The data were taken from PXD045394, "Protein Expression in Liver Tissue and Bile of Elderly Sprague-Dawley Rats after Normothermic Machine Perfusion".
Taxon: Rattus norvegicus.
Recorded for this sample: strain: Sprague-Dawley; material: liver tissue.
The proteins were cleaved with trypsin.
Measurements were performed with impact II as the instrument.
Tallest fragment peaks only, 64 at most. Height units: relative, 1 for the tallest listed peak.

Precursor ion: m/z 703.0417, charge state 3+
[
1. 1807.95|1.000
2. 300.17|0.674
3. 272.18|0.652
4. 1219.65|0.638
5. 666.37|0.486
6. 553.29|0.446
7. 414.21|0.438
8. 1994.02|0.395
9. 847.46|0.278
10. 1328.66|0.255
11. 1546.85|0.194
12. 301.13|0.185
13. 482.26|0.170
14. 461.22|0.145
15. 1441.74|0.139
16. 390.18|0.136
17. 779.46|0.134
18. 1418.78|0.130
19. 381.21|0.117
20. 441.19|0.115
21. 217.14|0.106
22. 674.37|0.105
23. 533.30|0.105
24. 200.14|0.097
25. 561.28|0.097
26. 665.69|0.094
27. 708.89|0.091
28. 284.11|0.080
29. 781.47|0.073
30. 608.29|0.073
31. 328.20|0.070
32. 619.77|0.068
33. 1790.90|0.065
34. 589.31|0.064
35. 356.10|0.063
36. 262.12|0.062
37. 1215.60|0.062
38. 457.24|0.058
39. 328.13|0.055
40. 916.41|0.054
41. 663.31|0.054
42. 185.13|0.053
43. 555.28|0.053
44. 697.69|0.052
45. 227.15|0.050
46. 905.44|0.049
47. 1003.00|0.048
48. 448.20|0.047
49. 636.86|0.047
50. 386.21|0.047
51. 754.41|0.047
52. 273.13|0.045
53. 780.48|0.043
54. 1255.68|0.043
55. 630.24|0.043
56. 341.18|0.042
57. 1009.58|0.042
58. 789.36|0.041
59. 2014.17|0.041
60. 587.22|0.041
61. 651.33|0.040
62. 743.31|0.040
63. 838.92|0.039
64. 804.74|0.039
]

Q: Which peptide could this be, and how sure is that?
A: IWNFQAKPDDLLIATYAK (almost certain)

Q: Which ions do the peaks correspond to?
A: 185.13 [IA internal]; 200.14 [y(2)-H2O]; 272.18 [a(2)]; 273.13 [WN-CO internal]; 300.17 [b(2)]; 301.13 [WN internal]; 328.20 [QAK internal]; 341.18 [KPD internal]; 381.21 [y(3)]; 386.21 [a(3)]; 414.21 [b(3)]; 441.19 [PDDL internal]; 448.20 [WNF internal]; 482.26 [y(4)]; 553.29 [y(5)]; 561.28 [b(4)]; 608.29 [b(10)++]; 666.37 [y(6)]; 674.37 [y(12)++]; 779.46 [y(7)]; 847.46 [y(15)++]; 1219.65 [y(11)]; 1328.66 [b(11)]; 1418.78 [y(13)]; 1441.74 [b(12)]; 1546.85 [y(14)]; 1790.90 [y(16)-NH3]; 1807.95 [y(16)]; 1994.02 [y(17)]

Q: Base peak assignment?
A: The m/z 1807.95 peak is y(16), meaning the last 16 residues (NFQAKPDDLLIATYAK), charge 1+.

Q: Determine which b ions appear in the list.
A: b2, b3, b4, b10, b11 and b12.

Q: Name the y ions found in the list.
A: y3, y4, y5, y6, y7, y11, y12, y13, y14, y15, y16 and y17.

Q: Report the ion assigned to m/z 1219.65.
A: It is y(11) at m/z 1219.65: the last 11 residues (PDDLLIATYAK), charge 1+.